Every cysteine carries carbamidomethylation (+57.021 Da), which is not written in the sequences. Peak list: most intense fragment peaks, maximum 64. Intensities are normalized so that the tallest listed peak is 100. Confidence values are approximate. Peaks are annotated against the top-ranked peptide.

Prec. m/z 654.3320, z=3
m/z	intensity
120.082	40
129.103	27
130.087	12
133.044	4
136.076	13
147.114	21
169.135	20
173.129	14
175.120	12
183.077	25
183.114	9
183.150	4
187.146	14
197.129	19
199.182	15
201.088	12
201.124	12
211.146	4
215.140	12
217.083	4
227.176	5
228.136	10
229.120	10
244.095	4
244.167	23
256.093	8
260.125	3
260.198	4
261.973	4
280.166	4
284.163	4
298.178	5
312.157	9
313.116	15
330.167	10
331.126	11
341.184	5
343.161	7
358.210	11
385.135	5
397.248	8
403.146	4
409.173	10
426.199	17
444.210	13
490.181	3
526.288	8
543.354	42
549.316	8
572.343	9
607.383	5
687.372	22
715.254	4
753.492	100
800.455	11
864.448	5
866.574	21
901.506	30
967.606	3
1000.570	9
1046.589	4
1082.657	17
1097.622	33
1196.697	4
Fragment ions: 147.114 = y1 +K | 244.167 = y2 +P | 358.210 = y3 +N | 1196.697 = y11 | 201.088 = b2 +[Acetyl]-SA | 403.146 = b4 +SD | 490.181 = b5 +S | 129.103 = y1-H2O | 130.087 = y1-NH3 | 341.184 = y3-NH3 | 183.077 = b2-H2O | 385.135 = b4-H2O | 260.125 = a3
Proposed sequence: [Acetyl]-SASDSTSSLPVTLDSINPK, probability 90%
Elemental formula: C82H137N21O34; Calculated mass: 1959.9637 Da; Precursor error: +5.3 ppm; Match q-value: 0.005

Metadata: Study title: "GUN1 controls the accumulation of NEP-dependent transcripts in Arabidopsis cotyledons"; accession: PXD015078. The sample was taken from Arabidopsis thaliana. Sample details: strain: Col-0; genotype: wild type; material: seedlings (cotyledons); treatment: lincomycin; time: 6 days after sowing; extract: soluble protein fraction. Digestion: trypsin. Source instrument: Q Exactive.